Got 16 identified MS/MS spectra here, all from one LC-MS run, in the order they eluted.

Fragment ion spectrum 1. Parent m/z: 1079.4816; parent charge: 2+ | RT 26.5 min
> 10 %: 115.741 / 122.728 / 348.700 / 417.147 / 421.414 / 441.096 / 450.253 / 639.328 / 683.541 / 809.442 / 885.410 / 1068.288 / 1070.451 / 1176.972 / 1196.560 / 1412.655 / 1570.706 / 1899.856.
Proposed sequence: GSQDAQSASESGNEGLHQAQR selected as M+1 (confidence 90%)
Peak labels:
* 639.328 = y5
* 809.442 = y7 +GL
* 1196.560 = y11
* 1412.655 = y13 +SE
* 1570.706 = y15 +SA
* 885.410 = y17^2 +AQ
* 1070.451 = prec-NH3^2

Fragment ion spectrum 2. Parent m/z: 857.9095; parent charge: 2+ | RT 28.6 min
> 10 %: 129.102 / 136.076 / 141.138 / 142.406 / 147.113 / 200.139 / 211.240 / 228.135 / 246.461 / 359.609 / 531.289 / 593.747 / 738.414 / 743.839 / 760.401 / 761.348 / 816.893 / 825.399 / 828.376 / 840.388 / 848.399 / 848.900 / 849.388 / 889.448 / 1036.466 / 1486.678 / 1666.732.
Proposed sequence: QVSYTVM(ox)KDDNGNVK selected as M+1 (confidence 90%)
Peak labels:
* 147.113 = y1 +K
* 531.289 = y5
* 761.348 = y7 +DD
* 889.448 = y8 +K
* 1036.466 = y9 +M(ox)
* 1486.678 = y13
* 743.839 = y13^2
* 228.135 = b2 +QV
* 129.102 = y1-H2O
* 200.139 = a2
* 848.399 = prec-H2O^2
* 848.900 = prec-NH3^2
* 136.076 = Y immonium

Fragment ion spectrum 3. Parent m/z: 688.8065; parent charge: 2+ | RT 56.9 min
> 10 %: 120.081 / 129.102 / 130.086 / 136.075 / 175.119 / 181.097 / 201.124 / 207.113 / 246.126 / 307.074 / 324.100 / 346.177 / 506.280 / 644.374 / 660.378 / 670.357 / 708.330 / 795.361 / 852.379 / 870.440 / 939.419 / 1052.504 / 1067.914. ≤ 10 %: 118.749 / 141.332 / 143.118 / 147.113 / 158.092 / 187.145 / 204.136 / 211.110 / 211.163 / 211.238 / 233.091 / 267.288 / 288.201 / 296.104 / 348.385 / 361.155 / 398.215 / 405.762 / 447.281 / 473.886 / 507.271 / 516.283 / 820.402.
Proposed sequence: YC(cam)LSGSSDSMIR selected as M+1 (confidence 99%)
Peak labels:
* 175.119 = y1 +R
* 288.201 = y2 +I
* 506.280 = y4 +SM
* 708.330 = y6 +SD
* 795.361 = y7 +S
* 852.379 = y8 +G
* 939.419 = y9 +S
* 1052.504 = y10 +L
* 324.100 = b2 +YC(cam)
* 158.092 = y1-NH3
* 296.104 = a2
* 201.124 = internal LS
* 361.155 = internal C(cam)LS
* 136.075 = Y immonium

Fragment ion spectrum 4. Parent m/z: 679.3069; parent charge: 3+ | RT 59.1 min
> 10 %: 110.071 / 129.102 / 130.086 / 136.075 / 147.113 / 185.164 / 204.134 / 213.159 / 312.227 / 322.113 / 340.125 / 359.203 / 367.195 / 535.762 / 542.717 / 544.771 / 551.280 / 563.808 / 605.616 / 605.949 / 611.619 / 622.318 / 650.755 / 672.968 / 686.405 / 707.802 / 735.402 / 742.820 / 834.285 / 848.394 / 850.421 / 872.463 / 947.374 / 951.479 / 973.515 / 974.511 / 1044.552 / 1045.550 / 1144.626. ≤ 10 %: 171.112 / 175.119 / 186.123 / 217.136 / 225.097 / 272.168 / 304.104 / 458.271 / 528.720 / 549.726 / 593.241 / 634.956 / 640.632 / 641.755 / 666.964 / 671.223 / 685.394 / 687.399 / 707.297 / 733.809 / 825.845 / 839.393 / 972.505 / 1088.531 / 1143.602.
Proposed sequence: DSHSDEYLHTDLAPSYGK selected as M+1 (confidence 99%)
Peak labels:
* 147.113 = y1 +K
* 204.134 = y2 +G
* 367.195 = y3 +Y
* 551.280 = y5 +PS
* 622.318 = y6 +A
* 735.402 = y7 +L
* 850.421 = y8 +D
* 951.479 = y9 +T
* 1088.531 = y10 +H
* 544.771 = y10^2
* 848.394 = y15^2
* 611.619 = y16^3 +H
* 640.632 = y17^3 +S
* 340.125 = b3 +DSH
* 671.223 = b6 +SDE
* 834.285 = b7 +Y
* 947.374 = b8 +L
* 542.717 = b9^2 +H
* 593.241 = b10^2 +T
* 650.755 = b11^2 +D
* 707.297 = b12^2 +L
* 742.820 = b13^2 +A
* 129.102 = y1-H2O
* 130.086 = y1-NH3
* 186.123 = y2-H2O
* 359.203 = y7-H2O^2
* 535.762 = y10-H2O^2
* 839.393 = y15-H2O^2
* 322.113 = b3-H2O
* 641.755 = b11-H2O^2
* 733.809 = b13-H2O^2
* 825.845 = b15-H2O^2
* 672.968 = prec-H2O^3
* 225.097 = internal SH
* 110.071 = H immonium
* 136.075 = Y immonium
* 707.802 = b12^2 iso1

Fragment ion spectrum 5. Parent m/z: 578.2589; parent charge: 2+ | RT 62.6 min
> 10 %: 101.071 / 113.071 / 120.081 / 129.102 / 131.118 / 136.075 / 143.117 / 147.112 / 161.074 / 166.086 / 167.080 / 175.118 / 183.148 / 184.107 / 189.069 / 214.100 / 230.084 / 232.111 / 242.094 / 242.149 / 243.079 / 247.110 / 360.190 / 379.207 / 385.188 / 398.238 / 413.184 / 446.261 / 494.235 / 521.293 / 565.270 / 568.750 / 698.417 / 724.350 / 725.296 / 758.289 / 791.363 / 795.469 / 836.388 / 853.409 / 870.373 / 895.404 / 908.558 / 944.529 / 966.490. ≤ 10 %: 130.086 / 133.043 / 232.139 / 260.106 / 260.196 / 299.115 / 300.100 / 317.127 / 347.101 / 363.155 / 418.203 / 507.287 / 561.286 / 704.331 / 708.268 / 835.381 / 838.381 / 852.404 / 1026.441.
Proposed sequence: QMGIC(cam)ADFGR selected as M+1 (confidence 99%)
Peak labels:
* 175.118 = y1 +R
* 232.139 = y2 +G
* 379.207 = y3 +F
* 494.235 = y4 +D
* 565.270 = y5 +A
* 725.296 = y6 +C(cam)
* 363.155 = y6^2
* 838.381 = y7 +I
* 895.404 = y8 +G
* 1026.441 = y9 +M
* 260.106 = b2 +QM
* 317.127 = b3 +G
* 708.268 = y6-NH3
* 242.094 = b2-H2O
* 243.079 = b2-NH3
* 299.115 = b3-H2O
* 300.100 = b3-NH3
* 413.184 = b4-NH3
* 758.289 = b7-H2O
* 101.071 = a1
* 232.111 = a2
* 568.750 = prec-H2O^2
* 347.101 = internal C(cam)AD
* 120.081 = F immonium
* 133.043 = C(cam) immonium

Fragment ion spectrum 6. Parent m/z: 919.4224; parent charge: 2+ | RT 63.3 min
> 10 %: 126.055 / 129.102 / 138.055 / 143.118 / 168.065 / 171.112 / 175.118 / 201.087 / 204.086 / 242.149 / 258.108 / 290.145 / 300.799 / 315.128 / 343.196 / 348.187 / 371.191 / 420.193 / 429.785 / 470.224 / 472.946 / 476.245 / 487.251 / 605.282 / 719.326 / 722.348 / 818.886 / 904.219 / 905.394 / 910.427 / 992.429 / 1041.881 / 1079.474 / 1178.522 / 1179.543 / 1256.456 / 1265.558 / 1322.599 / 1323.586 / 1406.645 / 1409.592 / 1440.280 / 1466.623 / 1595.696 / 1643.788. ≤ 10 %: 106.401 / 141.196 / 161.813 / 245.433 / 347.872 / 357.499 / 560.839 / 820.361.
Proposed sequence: GLAEGSGSVSSWNESVDR selected as M+1 (confidence 99%)
Peak labels:
* 175.118 = y1 +R
* 290.145 = y2 +D
* 476.245 = y4 +SV
* 605.282 = y5 +E
* 719.326 = y6 +N
* 905.394 = y7 +W
* 992.429 = y8 +S
* 1079.474 = y9 +S
* 1178.522 = y10 +V
* 1265.558 = y11 +S
* 1322.599 = y12 +G
* 1466.623 = y14 +GS
* 1595.696 = y15 +E
* 171.112 = b2 +GL
* 242.149 = b3 +A
* 371.191 = b4 +E
* 143.118 = a2
* 343.196 = a4
* 201.087 = internal AE
* 258.108 = internal AEG

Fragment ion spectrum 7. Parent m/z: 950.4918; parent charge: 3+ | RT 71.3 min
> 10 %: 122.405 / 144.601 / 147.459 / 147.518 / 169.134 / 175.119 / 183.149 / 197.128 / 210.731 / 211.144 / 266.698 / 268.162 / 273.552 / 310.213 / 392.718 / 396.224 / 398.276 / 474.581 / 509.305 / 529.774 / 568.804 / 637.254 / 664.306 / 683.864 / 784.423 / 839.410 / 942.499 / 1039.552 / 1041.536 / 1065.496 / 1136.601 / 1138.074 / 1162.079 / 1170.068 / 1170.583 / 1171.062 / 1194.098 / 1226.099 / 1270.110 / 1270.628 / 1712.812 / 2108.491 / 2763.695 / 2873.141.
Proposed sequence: LPVAQPLPHAM(ox)PAGGSGGGPPGTPPLSTNR selected as M+2 (confidence 85%)
Peak labels:
* 175.119 = y1 +R
* 784.423 = y7
* 392.718 = y7^2
* 942.499 = y9 +GT
* 1039.552 = y10 +P
* 1136.601 = y11 +P
* 568.804 = y11^2
* 1170.068 = y25^2
* 211.144 = b2 +LP
* 310.213 = b3 +V
* 509.305 = b5 +AQ
* 1138.074 = y25-CH4SO^2
* 183.149 = a2
* 396.224 = internal PVAQ

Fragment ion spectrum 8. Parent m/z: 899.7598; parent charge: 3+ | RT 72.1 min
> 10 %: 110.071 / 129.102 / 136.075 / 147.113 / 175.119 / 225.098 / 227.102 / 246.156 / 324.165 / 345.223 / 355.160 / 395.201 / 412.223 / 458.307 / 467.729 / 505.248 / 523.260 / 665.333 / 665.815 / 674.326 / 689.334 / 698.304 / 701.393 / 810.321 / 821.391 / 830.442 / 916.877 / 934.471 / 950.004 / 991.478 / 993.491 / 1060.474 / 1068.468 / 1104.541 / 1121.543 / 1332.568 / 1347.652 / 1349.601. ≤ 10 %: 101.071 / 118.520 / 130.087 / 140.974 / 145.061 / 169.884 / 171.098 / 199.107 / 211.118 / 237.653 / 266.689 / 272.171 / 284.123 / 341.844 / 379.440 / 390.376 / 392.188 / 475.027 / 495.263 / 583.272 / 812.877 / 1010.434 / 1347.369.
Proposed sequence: HSVAQPSNLGNDEPEQYENELVAR selected as M+1 (confidence 99%)
Peak labels:
* 175.119 = y1 +R
* 246.156 = y2 +A
* 345.223 = y3 +V
* 458.307 = y4 +L
* 701.393 = y6 +NE
* 830.442 = y7 +E
* 993.491 = y8 +Y
* 1121.543 = y9 +Q
* 1347.652 = y11 +PE
* 674.326 = y11^2
* 225.098 = b2 +HS
* 324.165 = b3 +V
* 395.201 = b4 +A
* 523.260 = b5 +Q
* 821.391 = b8 +PSN
* 934.471 = b9 +L
* 991.478 = b10 +G
* 1349.601 = b13 +NDE
* 1104.541 = y9-NH3
* 665.333 = y11-H2O^2
* 665.815 = y11-NH3^2
* 505.248 = b5-H2O
* 689.334 = b7-H2O
* 1332.568 = b13-NH3
* 495.263 = a5
* 199.107 = internal EP-CO
* 227.102 = internal EP
* 355.160 = internal PEQ
* 101.071 = Q immonium
* 110.071 = H immonium
* 136.075 = Y immonium

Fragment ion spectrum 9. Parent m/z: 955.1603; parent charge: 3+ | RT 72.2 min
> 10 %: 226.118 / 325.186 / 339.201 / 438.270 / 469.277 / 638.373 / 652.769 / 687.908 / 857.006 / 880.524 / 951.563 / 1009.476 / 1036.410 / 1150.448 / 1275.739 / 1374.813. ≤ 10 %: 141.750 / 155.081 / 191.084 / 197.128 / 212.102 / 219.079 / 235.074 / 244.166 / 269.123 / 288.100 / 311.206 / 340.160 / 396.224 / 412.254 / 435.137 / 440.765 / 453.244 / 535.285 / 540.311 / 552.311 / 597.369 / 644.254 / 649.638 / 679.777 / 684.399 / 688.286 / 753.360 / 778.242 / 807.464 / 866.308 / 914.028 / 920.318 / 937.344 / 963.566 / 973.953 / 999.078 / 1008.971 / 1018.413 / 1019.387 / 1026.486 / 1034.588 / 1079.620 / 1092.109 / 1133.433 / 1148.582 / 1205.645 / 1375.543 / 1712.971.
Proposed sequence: SMSM(ox)GGNNAAVNPGAIVPVQAPVSKPQPK selected as M+1 (confidence 85%); alternatively SM(ox)SMGGNNAAVNPGAIVPVQAPVSKPQPK selected as M+1 (confidence 15%)
The peaks do not settle the modification site.
Peak labels (top candidate):
* 244.166 = y2 +PK
* 469.277 = y4 +PQ
* 597.369 = y5 +K
* 684.399 = y6 +S
* 880.524 = y8 +PV
* 440.765 = y8^2
* 951.563 = y9 +A
* 1079.620 = y10 +Q
* 540.311 = y10^2
* 1275.739 = y12 +PV
* 638.373 = y12^2
* 1374.813 = y13 +V
* 687.908 = y13^2
* 857.006 = y17^2
* 914.028 = y18^2 +N
* 963.566 = y19^2 +V
* 999.078 = y20^2 +A
* 1034.588 = y21^2 +A
* 1205.645 = y25^2
* 219.079 = b2 +SM
* 866.308 = b9
* 937.344 = b10 +A
* 1036.410 = b11 +V
* 1150.448 = b12 +N
* 288.100 = b3-H2O
* 435.137 = b4-H2O
* 778.242 = b8-NH3
* 920.318 = b10-NH3
* 1018.413 = b11-H2O
* 1019.387 = b11-NH3
* 1133.433 = b12-NH3
* 191.084 = a2
* 155.081 = internal PG
* 197.128 = internal VP
* 212.102 = internal NP
* 226.118 = internal PQ
* 235.074 = internal SM(ox)
* 269.123 = internal NPG
* 325.186 = internal PVQ
* 339.201 = internal PGAI
* 340.160 = internal NPGA
* 396.224 = internal PVQA
* 412.254 = internal PVSK
* 438.270 = internal PGAIV

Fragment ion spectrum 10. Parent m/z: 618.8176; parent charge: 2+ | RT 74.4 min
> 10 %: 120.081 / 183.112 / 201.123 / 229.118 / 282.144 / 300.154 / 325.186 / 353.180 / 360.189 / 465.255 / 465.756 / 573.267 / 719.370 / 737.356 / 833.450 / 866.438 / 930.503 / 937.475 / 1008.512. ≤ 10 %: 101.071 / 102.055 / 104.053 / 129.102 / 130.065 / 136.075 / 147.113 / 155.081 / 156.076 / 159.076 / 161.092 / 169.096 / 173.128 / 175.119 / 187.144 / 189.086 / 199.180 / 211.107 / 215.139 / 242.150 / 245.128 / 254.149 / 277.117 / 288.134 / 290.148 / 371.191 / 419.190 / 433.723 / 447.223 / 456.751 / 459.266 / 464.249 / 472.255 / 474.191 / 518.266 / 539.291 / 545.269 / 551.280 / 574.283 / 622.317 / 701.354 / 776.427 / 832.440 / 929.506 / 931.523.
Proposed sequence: EVAAFPASW(diox)VK (confidence 90%)
Peak labels:
* 147.113 = y1 +K
* 464.249 = y3 +W(diox)V
* 551.280 = y4 +S
* 622.317 = y5 +A
* 719.370 = y6 +P
* 360.189 = y6^2
* 866.438 = y7 +F
* 433.723 = y7^2
* 937.475 = y8 +A
* 1008.512 = y9 +A
* 229.118 = b2 +EV
* 300.154 = b3 +A
* 371.191 = b4 +A
* 129.102 = y1-H2O
* 447.223 = y3-NH3
* 701.354 = y6-H2O
* 211.107 = b2-H2O
* 282.144 = b3-H2O
* 353.180 = b4-H2O
* 102.055 = a1
* 201.123 = a2
* 159.076 = internal AS
* 169.096 = internal PA
* 242.150 = internal VAA
* 245.128 = internal FP
* 290.148 = internal AAF
* 573.267 = internal PASW(diox)V
* 120.081 = F immonium

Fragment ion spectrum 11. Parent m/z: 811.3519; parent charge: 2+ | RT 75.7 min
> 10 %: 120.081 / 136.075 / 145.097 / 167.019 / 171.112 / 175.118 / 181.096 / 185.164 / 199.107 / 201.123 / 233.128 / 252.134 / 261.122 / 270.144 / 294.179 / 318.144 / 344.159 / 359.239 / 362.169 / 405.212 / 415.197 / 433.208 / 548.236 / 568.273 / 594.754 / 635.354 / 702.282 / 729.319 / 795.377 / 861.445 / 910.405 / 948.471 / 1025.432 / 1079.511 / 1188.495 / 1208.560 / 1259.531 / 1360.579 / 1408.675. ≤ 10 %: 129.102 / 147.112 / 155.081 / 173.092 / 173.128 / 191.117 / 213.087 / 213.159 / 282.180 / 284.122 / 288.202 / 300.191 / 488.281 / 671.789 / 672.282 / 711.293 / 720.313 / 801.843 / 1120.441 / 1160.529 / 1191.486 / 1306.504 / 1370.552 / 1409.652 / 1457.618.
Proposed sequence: YPTAYDDC(cam)FEAIR selected as M+1 (confidence 99%)
Peak labels:
* 175.118 = y1 +R
* 288.202 = y2 +I
* 359.239 = y3 +A
* 488.281 = y4 +E
* 635.354 = y5 +F
* 795.377 = y6 +C(cam)
* 910.405 = y7 +D
* 1025.432 = y8 +D
* 1188.495 = y9 +Y
* 594.754 = y9^2
* 1259.531 = y10 +A
* 1360.579 = y11 +T
* 1457.618 = y12 +P
* 729.319 = y12^2
* 261.122 = b2 +YP
* 362.169 = b3 +T
* 433.208 = b4 +A
* 711.293 = b6 +YD
* 671.789 = y11-H2O^2
* 672.282 = y11-NH3^2
* 720.313 = y12-H2O^2
* 344.159 = b3-H2O
* 415.197 = b4-H2O
* 233.128 = a2
* 405.212 = a4
* 801.843 = prec-H2O^2
* 145.097 = internal TA-CO
* 155.081 = internal TA-H2O
* 171.112 = internal PT-CO
* 173.092 = internal TA
* 181.096 = internal PT-H2O
* 199.107 = internal PT
* 252.134 = internal PTA-H2O
* 270.144 = internal PTA
* 548.236 = internal PTAYD
* 120.081 = F immonium
* 136.075 = Y immonium

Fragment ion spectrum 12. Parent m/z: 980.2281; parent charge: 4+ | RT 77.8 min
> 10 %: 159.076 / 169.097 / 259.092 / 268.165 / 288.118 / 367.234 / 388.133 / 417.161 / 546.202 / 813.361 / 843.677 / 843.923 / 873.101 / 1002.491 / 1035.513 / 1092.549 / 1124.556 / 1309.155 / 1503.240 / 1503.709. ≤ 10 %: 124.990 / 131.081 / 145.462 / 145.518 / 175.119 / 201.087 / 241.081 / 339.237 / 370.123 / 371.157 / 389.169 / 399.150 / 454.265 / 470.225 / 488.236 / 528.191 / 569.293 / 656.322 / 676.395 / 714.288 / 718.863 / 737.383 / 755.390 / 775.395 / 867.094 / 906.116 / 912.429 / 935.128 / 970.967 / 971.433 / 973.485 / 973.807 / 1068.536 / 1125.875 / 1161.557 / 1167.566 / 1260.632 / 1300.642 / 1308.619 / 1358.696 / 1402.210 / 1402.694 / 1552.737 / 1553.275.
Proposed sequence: SAEEEPAVVSDSVPPTTEAARDEIKTDETADVTTLSR selected as M+1 (confidence 99%)
Peak labels:
* 175.119 = y1 +R
* 676.395 = y6
* 1092.549 = y10
* 1308.619 = y12 +TD
* 718.863 = y13^2 +K
* 775.395 = y14^2 +I
* 1161.557 = y21^2
* 1260.632 = y23^2 +PT
* 1309.155 = y24^2 +P
* 873.101 = y24^3
* 1358.696 = y25^2 +V
* 906.116 = y25^3
* 1402.210 = y26^2 +S
* 935.128 = y26^3
* 973.485 = y27^3 +D
* 1503.240 = y28^2 +S
* 1002.491 = y28^3
* 1552.737 = y29^2 +V
* 1035.513 = y29^3
* 1068.536 = y30^3 +V
* 1124.556 = y32^3 +PA
* 1167.566 = y33^3 +E
* 159.076 = b2 +SA
* 288.118 = b3 +E
* 417.161 = b4 +E
* 546.202 = b5 +E
* 714.288 = b7 +PA
* 813.361 = b8 +V
* 912.429 = b9 +V
* 1300.642 = y24-NH3^2
* 399.150 = b4-H2O
* 528.191 = b5-H2O
* 131.081 = a2
* 389.169 = a4
* 169.097 = internal PA
* 201.087 = internal AE
* 241.081 = internal EE-H2O
* 259.092 = internal EE
* 268.165 = internal PAV
* 367.234 = internal PAVV
* 370.123 = internal EEE-H2O
* 388.133 = internal EEE
* 454.265 = internal PAVVS
* 569.293 = internal PAVVSD

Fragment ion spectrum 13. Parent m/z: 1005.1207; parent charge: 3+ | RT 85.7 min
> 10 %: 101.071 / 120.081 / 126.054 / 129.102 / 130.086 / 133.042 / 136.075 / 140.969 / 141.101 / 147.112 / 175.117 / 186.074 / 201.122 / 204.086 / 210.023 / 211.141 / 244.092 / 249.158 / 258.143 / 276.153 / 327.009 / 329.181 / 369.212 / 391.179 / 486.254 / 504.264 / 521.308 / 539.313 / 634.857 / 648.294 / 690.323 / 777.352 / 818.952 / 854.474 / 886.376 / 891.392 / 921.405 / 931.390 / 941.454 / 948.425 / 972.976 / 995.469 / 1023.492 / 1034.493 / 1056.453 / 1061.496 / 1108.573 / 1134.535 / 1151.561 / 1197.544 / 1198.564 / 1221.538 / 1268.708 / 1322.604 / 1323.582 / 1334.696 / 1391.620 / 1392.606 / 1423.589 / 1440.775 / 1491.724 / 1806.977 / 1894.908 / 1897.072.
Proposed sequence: YLDQQGFSLVGYGC(cam)TTC(cam)IGNSGELDEK selected as M+2 (confidence 99%)
Peak labels:
* 147.112 = y1 +K
* 276.153 = y2 +E
* 391.179 = y3 +D
* 504.264 = y4 +L
* 690.323 = y6 +GE
* 777.352 = y7 +S
* 891.392 = y8 +N
* 948.425 = y9 +G
* 1061.496 = y10 +I
* 1221.538 = y11 +C(cam)
* 1322.604 = y12 +T
* 648.294 = b5
* 1151.561 = b10
* 129.102 = y1-H2O
* 130.086 = y1-NH3
* 258.143 = y2-H2O
* 486.254 = y4-H2O
* 931.390 = y9-NH3
* 921.405 = b8-H2O
* 1034.493 = b9-H2O
* 1134.535 = b10-NH3
* 249.158 = a2
* 201.122 = internal SL
* 244.092 = internal DQ
* 101.071 = Q immonium
* 120.081 = F immonium
* 133.042 = C(cam) immonium
* 136.075 = Y immonium

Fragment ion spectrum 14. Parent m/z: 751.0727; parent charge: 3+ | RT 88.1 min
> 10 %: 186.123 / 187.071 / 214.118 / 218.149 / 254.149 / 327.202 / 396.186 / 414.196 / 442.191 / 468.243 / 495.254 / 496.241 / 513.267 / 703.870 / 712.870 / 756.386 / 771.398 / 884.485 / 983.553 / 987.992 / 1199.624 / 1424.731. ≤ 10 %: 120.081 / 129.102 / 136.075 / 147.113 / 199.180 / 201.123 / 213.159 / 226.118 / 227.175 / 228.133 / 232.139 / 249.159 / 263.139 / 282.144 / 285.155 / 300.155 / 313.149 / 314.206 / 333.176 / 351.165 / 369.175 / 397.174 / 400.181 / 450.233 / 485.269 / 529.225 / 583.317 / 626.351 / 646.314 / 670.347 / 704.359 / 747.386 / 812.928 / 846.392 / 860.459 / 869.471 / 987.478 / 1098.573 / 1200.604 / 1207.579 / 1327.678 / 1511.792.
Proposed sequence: EGINVLLSPGATDVLTSHLDAK selected as M+1 (confidence 99%)
Peak labels:
* 147.113 = y1 +K
* 218.149 = y2 +A
* 333.176 = y3 +D
* 583.317 = y5 +HL
* 670.347 = y6 +S
* 771.398 = y7 +T
* 884.485 = y8 +L
* 983.553 = y9 +V
* 1098.573 = y10 +D
* 1199.624 = y11 +T
* 1327.678 = y13 +GA
* 1424.731 = y14 +P
* 712.870 = y14^2
* 756.386 = y15^2 +S
* 812.928 = y16^2 +L
* 869.471 = y17^2 +L
* 187.071 = b2 +EG
* 300.155 = b3 +I
* 414.196 = b4 +N
* 513.267 = b5 +V
* 626.351 = b6 +L
* 129.102 = y1-H2O
* 201.123 = y2-NH3
* 703.870 = y14-H2O^2
* 704.359 = y14-NH3^2
* 747.386 = y15-H2O^2
* 860.459 = y17-H2O^2
* 282.144 = b3-H2O
* 396.186 = b4-H2O
* 397.174 = b4-NH3
* 495.254 = b5-H2O
* 496.241 = b5-NH3
* 485.269 = a5
* 186.123 = internal NV-CO
* 199.180 = internal LL-CO
* 213.159 = internal VL
* 214.118 = internal NV
* 226.118 = internal PGA
* 227.175 = internal LL
* 228.133 = internal IN
* 285.155 = internal GIN
* 313.149 = internal SPGA
* 314.206 = internal LLS
* 327.202 = internal INV
* 442.191 = internal PGATD

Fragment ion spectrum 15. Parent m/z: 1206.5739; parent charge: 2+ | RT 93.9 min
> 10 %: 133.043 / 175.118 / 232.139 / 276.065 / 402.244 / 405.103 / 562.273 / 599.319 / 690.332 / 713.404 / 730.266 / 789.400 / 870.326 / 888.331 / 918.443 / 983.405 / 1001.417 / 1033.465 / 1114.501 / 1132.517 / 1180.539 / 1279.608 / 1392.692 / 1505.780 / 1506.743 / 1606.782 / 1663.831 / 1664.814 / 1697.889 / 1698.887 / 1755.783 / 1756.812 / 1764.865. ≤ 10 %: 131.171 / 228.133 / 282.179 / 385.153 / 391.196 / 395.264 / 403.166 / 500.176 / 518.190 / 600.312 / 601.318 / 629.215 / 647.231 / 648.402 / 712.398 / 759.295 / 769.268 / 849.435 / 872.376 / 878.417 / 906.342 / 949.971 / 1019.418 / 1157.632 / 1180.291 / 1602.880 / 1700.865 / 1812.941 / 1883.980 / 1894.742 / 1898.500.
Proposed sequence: ELC(cam)DETGTILVFDEVQC(cam)GLGR selected as M+1 (confidence 90%)
Peak labels:
* 175.118 = y1 +R
* 232.139 = y2 +G
* 402.244 = y4 +GL
* 562.273 = y5 +C(cam)
* 690.332 = y6 +Q
* 789.400 = y7 +V
* 918.443 = y8 +E
* 1033.465 = y9 +D
* 1180.539 = y10 +F
* 1279.608 = y11 +V
* 1392.692 = y12 +L
* 1505.780 = y13 +I
* 1663.831 = y15 +GT
* 1764.865 = y16 +T
* 403.166 = b3 +ELC(cam)
* 518.190 = b4 +D
* 647.231 = b5 +E
* 906.342 = b8 +TGT
* 1019.418 = b9 +I
* 1132.517 = b10 +L
* 385.153 = b3-H2O
* 500.176 = b4-H2O
* 629.215 = b5-H2O
* 730.266 = b6-H2O
* 888.331 = b8-H2O
* 1001.417 = b9-H2O
* 1114.501 = b10-H2O
* 228.133 = internal VQ
* 276.065 = internal C(cam)D
* 405.103 = internal C(cam)DE
* 133.043 = C(cam) immonium

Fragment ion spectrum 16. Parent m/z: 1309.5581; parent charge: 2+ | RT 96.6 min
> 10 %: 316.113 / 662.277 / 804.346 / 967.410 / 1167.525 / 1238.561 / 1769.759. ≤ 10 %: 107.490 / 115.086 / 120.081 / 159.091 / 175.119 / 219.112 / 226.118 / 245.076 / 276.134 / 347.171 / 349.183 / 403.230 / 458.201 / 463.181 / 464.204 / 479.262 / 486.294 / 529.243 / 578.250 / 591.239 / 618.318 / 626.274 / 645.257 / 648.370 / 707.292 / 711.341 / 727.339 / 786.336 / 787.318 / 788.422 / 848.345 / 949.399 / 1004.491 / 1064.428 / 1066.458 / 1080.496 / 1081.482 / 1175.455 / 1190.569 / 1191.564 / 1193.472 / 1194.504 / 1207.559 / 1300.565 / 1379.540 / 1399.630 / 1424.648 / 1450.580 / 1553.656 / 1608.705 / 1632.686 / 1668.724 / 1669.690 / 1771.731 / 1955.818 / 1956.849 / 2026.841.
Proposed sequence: DEAFQAWTDEWASLYPENDSSR selected as M+1 (confidence 99%)
Peak labels:
* 175.119 = y1 +R
* 349.183 = y3 +SS
* 464.204 = y4 +D
* 578.250 = y5 +N
* 707.292 = y6 +E
* 804.346 = y7 +P
* 967.410 = y8 +Y
* 1080.496 = y9 +L
* 1167.525 = y10 +S
* 1238.561 = y11 +A
* 1424.648 = y12 +W
* 1668.724 = y14 +DE
* 1769.759 = y15 +T
* 1955.818 = y16 +W
* 245.076 = b2 +DE
* 316.113 = b3 +A
* 463.181 = b4 +F
* 591.239 = b5 +Q
* 662.277 = b6 +A
* 848.345 = b7 +W
* 949.399 = b8 +T
* 1064.428 = b9 +D
* 1193.472 = b10 +E
* 1379.540 = b11 +W
* 1450.580 = b12 +A
* 786.336 = y7-H2O
* 787.318 = y7-NH3
* 645.257 = b6-NH3
* 1175.455 = b10-H2O
* 1632.686 = b14-H2O
* 219.112 = internal AF
* 276.134 = internal FQ
* 347.171 = internal AFQ
* 120.081 = F immonium
* 159.091 = W immonium

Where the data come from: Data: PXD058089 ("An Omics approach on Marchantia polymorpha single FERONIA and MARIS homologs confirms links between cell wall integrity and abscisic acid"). The sample derives from Marchantia polymorpha. Experimental condition: run type: fraction series; material: thallus with rhizoids; pooled conditions: Tak-1, Tak-2, Mpfer-1, Mpmri-1; extract: strong cation exchange fractionation; fraction: SCX fraction 6. Cleaved with trypsin. Spectra from Q Exactive Plus, fragmentation method HCD.